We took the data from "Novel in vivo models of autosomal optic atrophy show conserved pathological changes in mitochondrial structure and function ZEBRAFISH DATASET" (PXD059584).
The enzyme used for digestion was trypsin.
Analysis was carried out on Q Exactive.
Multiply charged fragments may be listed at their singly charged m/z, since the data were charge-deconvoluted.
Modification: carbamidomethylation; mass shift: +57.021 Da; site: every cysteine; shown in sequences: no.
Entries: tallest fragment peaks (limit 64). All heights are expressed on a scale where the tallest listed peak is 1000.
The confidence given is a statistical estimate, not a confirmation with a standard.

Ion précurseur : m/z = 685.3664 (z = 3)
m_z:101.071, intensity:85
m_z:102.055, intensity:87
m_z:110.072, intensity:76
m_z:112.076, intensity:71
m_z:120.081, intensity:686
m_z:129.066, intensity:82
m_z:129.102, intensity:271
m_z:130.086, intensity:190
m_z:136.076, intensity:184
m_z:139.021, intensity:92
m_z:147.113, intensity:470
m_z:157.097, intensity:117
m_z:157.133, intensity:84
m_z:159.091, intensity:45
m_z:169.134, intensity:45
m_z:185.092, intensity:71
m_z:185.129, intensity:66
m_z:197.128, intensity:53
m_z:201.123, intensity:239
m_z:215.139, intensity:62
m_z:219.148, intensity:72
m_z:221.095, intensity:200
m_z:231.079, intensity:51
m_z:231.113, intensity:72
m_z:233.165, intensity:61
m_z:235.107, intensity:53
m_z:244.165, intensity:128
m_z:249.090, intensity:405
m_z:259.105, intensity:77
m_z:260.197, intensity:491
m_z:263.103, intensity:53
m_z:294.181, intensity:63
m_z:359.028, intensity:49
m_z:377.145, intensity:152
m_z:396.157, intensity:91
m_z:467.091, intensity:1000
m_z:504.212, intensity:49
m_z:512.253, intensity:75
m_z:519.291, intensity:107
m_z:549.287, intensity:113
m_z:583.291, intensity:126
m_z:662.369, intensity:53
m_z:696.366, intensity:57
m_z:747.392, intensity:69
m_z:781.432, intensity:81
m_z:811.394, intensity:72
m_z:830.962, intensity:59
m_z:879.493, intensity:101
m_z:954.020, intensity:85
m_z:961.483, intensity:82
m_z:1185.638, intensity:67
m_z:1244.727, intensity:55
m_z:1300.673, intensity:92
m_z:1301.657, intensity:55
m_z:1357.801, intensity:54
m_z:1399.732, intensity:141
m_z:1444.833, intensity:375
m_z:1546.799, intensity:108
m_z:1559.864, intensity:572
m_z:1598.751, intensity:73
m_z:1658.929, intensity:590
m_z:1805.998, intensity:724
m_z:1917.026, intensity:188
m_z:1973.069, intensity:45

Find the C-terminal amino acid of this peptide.
It is lysine (K).

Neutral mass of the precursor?
It is 2053.077 Da, since (m/z − 1.00728) × 3 gives that value.

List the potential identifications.
1. M[Oxidation]TFVDSLARLEIISSDIK - near certain, 99%

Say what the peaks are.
[(147.11, "y1"), (260.20, "y2"), (549.29, "y5"), (662.37, "y6"), (1244.73, "y11"), (1357.80, "y12"), (1444.83, "y13"), (1559.86, "y14"), (1658.93, "y15"), (1806.00, "y16"), (954.02, "y17²⁺"), (249.09, "b2"), (396.16, "b3"), (129.10, "y1-H2O"), (130.09, "y1-NH3"), (185.09, "b2-CH4SO"), (231.08, "b2-H2O"), (221.10, "a2"), (157.13, "int(LA-CO)"), (185.13, "int(LA)"), (201.12, "int(SL)"), (102.06, "E immonium"), (120.08, "F immonium")]

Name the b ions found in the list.
b2 and b3.

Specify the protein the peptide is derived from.
Titin isoform X1 (ttn.2, A0AC58GHF7), residues 6007 to 6024.

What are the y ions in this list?
y1, y2, y5, y6, y11, y12, y13, y14, y15, y16 and y17.